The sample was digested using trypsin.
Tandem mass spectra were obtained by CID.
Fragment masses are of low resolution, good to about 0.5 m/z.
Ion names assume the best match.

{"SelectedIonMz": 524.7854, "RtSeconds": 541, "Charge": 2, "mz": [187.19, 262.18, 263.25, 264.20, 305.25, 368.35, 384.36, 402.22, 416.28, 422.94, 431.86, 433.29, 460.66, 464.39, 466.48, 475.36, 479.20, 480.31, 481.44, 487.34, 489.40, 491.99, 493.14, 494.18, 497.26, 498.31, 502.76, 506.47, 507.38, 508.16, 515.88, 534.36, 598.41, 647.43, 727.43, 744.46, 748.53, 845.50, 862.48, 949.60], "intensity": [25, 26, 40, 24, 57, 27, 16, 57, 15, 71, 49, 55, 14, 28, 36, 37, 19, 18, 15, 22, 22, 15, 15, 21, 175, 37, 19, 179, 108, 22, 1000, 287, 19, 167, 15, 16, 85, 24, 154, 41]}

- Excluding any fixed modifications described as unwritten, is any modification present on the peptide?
  No, nothing to report.

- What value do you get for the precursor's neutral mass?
  M = (m/z − 1.00728) × 2 = 1047.556 Da.

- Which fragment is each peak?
  305.25: y3 +TGK
433.29: y4 +Q
534.36: y5 +T
647.43: y6 +I
748.53: y7 +T
862.48: y8 +N
431.86: y8(2+)
949.60: y9 +S
475.36: y9(2+)
402.22: b4
744.46: b7 +ITQ
497.26: b5-H2O
598.41: b6-H2O
727.43: b7-NH3
487.34: a5
515.88: p-H2O(2+)

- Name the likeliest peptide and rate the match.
  VSNTITQTGK [99%]

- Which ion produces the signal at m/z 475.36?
  The annotation at m/z 475.36 is y9(2+), which stands for the last 9 residues (SNTITQTGK), charge 2+.